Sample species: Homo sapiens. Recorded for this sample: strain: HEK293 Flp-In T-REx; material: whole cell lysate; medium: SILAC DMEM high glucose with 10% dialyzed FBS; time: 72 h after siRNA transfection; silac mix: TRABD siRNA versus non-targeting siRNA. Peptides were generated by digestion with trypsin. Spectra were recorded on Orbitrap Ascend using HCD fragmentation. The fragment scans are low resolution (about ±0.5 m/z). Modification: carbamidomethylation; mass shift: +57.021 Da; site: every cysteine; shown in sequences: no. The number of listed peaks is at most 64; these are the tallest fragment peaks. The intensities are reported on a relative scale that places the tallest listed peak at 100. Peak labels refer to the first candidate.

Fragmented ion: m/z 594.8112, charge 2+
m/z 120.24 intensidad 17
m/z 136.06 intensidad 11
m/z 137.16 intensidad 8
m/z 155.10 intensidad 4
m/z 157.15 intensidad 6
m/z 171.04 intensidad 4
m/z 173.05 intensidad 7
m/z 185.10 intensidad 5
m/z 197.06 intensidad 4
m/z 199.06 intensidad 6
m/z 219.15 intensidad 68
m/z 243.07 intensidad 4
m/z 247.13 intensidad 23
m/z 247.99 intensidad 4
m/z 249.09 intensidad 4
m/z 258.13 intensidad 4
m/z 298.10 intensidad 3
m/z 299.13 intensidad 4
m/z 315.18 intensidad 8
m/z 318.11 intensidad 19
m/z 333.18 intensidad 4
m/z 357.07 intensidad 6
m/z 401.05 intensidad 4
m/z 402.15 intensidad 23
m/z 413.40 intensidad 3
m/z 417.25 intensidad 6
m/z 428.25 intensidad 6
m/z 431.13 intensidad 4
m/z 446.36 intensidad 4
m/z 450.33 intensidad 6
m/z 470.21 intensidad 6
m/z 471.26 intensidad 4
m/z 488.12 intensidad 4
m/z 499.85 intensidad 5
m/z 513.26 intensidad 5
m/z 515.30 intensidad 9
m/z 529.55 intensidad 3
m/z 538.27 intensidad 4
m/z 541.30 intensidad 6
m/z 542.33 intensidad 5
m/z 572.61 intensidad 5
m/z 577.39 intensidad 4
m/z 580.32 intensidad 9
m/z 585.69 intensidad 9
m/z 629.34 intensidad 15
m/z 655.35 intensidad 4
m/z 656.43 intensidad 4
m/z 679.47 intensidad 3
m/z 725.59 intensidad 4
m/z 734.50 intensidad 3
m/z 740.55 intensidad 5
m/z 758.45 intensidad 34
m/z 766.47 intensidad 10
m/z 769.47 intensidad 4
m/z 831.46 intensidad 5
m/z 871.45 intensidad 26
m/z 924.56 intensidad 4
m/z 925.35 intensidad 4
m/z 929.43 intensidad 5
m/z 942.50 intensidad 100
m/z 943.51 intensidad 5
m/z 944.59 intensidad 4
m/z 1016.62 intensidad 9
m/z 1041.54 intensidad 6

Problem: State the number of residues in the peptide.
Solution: 10 residues long.

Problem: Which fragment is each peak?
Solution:
155.10,y1 +K[+8.0142]
315.18,y2 +C
402.15,y3 +S
515.30,y4 +I
629.34,y5 +N
758.45,y6 +E
871.45,y7 +L
942.50,y8 +A
1041.54,y9 +V
247.13,b2 +FV
318.11,b3 +A
298.10,y2-NH3
924.56,y8-H2O
413.40,b4-H2O
656.43,b6-H2O
769.47,b7-H2O
1016.62,b9-H2O
219.15,a2
585.69,prec-H2O(2+)
943.51,y8 13C

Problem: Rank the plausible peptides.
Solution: {"FVALENISCK[+8.0142]": "almost certain"}

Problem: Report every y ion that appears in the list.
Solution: y1, y2, y3, y4, y5, y6, y7, y8 and y9.

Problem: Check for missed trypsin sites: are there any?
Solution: None present.